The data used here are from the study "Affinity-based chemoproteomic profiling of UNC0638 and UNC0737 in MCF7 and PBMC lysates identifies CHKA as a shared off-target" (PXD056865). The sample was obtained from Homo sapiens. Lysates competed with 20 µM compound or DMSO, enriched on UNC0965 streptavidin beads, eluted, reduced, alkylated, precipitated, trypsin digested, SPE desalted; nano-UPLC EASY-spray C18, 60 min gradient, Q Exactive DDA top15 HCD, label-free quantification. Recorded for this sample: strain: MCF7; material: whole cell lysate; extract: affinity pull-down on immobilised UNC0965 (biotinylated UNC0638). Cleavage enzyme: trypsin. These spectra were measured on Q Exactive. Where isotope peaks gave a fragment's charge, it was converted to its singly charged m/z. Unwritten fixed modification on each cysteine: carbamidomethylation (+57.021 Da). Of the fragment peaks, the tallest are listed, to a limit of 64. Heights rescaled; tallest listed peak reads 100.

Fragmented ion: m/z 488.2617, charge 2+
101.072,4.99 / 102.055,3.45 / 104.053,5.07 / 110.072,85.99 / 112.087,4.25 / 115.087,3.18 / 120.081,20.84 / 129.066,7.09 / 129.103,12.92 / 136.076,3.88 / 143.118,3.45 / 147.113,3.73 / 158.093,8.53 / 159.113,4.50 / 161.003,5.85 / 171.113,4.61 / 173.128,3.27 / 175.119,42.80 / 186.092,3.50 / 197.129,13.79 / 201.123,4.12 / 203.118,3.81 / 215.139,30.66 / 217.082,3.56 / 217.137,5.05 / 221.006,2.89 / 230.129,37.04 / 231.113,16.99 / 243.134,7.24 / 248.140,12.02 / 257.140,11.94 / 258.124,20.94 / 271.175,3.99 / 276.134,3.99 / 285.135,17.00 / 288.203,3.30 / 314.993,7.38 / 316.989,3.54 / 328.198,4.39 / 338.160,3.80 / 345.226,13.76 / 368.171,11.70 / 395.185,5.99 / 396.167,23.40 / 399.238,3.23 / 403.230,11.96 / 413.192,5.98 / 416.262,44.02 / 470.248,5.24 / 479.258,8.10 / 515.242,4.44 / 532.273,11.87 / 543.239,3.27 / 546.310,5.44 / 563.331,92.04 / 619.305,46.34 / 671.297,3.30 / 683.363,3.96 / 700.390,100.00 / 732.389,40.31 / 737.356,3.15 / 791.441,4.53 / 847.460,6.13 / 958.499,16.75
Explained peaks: 175.119 is y1+ +R; 288.203 is y2+ +I; 345.226 is y3+ +G; 416.262 is y4+ +A; 563.331 is y5+ +F; 700.390 is y6+ +H; 847.460 is y7+ +F; 276.134 is b2+ +QF; 413.192 is b3+ +H; 158.093 is y1-NH3+; 271.175 is y2-NH3+; 328.198 is y3-NH3+; 399.238 is y4-NH3+; 683.363 is y6-NH3+; 258.124 is b2-H2O+; 395.185 is b3-H2O+; 396.167 is b3-NH3+; 543.239 is b4-NH3+; 671.297 is b6-NH3+; 101.072 is a1+; 248.140 is a2+; 479.258 is p-H2O++; 129.066 is internal AG; 143.118 is internal GI-CO; 171.113 is internal GI; 257.140 is internal FH-CO; 285.135 is internal FH; 110.072 is imm(H); 112.087 is imm(R-NH3); 120.081 is imm(F)
Proposed sequence: QFHFAGIR
Posterior probability: 99%
PTMs: none; Monoisotopic mass: 974.5086 Da; Intensity explained: 62%; Protein match: Protein FAM83D (FAM83D, Q9H4H8); Position in protein: 532-539; Neutral mass: 974.509 Da; Residues whose order the peaks leave open: none